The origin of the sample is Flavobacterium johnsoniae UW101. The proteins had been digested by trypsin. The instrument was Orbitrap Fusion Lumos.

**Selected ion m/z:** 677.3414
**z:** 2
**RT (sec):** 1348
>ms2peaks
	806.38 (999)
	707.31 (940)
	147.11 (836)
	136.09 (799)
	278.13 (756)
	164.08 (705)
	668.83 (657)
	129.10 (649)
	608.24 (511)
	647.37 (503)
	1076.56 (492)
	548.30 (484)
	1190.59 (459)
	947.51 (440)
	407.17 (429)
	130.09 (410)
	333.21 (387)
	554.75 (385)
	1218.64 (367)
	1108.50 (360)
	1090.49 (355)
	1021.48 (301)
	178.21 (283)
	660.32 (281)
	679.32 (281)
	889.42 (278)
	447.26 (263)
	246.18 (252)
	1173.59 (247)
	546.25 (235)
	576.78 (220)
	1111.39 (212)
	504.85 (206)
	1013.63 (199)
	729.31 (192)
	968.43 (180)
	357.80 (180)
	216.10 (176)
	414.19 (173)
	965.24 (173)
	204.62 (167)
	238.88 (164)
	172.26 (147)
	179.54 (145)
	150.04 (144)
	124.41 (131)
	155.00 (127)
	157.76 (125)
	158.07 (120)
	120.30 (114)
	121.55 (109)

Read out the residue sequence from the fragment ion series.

A precursor at m/z 677.3414 with charge 2+ means a neutral mass of 1352.668 Da.

y ions read from the C-terminal end; the starting point is water plus a proton (19.018):
y1 147.11: +128.09 = K
y2 246.18: +99.07 = V
y3 333.21: +87.03 = S
y4 447.26: +114.05 = N
y5 548.30: +101.04 = T
y6 647.37: +99.07 = V
y(n) 947.51: +300.14 = a gap, perhaps H + Y, or N + W
y(n) 1076.56: +129.05 = E
y(n) 1190.59: +114.03 = N
What is left from the last y ion to MH+: 163.09 = residues not identified by this step

Reading the b ions from the N-terminus, with a proton (1.007) as the start:
b1 164.08: +163.07 = maybe Y
b2 278.13: +114.05 = N
b3 407.17: +129.04 = E
b5 608.24: +201.07 = a gap, perhaps N + S
b6 707.31: +99.07 = V
b7 806.38: +99.07 = V
b9 1021.48: +215.10 = a gap, perhaps N + T, or Q + S
b10 1108.50: +87.02 = S
Difference between MH+ less water and the last b ion: 227.16 = a gap, perhaps K + V

Sequence with mass gaps: (163.07 Da)NE(201.07 Da)VVTNSVK.

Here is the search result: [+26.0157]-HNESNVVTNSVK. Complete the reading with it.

163.07 Da is [+26.0157]-H, whose residues add up to 163.075.
201.07 Da is SN, whose residues add up to 201.075.
Peptide mass: 1352.668 Da (calculated).

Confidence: 90%
Assignments: y(1)-H2O+ 129.10 | y(1)-NH3+ 130.09 | a(1)+ 136.09 | y(1)+ 147.11 | b(1)+ 164.08 | TN internal 216.10 | y(2)+ 246.18 | b(2)+ 278.13 | y(3)+ 333.21 | b(3)+ 407.17 | y(4)+ 447.26 | y(5)+ 548.30 | b(10)++ 554.75 | b(5)+ 608.24 | y(6)+ 647.37 | prec-NH3++ 668.83 | a(6)+ 679.32 | b(6)+ 707.31 | b(7)+ 806.38 | b(8)-H2O+ 889.42 | y(9)+ 947.51 | b(9)+ 1021.48 | y(10)+ 1076.56 | b(10)-H2O+ 1090.49 | b(10)+ 1108.50 | y(11)+ 1190.59